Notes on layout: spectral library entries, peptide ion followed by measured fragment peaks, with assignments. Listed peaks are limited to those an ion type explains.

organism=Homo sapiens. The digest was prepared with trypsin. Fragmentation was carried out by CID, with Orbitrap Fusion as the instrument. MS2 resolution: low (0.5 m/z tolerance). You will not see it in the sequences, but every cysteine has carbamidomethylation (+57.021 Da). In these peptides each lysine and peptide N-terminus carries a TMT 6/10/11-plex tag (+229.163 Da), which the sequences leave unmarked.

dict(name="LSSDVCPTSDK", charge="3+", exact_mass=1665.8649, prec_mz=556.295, mass=[366.2, 376.3, 377.3, 379.8, 388.9, 446.2, 459.8, 468.8, 491.3, 492.3, 550.4, 578.4, 632.4, 633.4, 679.4, 731.4, 732.5, 758.5, 776.5, 777.4, 891.5, 892.5], intensity=[19, 11, 2, 30, 100, 25, 9, 20, 18, 4, 58, 12, 8, 3, 4, 30, 12, 10, 35, 16, 55, 25], ion=["b_5++", "y_1", "y_1 isotope", "y_5-H2O++", "y_5++", "b_6++", "y_6-H2O++", "y_6++", "y_2", "y_2 isotope", "precursor-H2O+++", "y_3", "b_4", "b_4 isotope", "y_4", "b_5", "b_5 isotope", "y_5-H2O", "y_5", "y_5 isotope", "b_6", "b_6 isotope"])
Probability correct: 99%

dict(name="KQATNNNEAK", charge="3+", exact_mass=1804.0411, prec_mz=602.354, mass=[376.3, 444.4, 447.4, 448.5, 558.4, 587.7, 615.6, 679.9, 690.5], intensity=[100, 26, 77, 21, 81, 90, 49, 84, 17], ion=["y_1", "b_4++", "y_2", "y_2 isotope", "b_6++ or y_3-H2O", "b_1", "b_7++", "b_8++", "y_4"])
Probability correct: 99%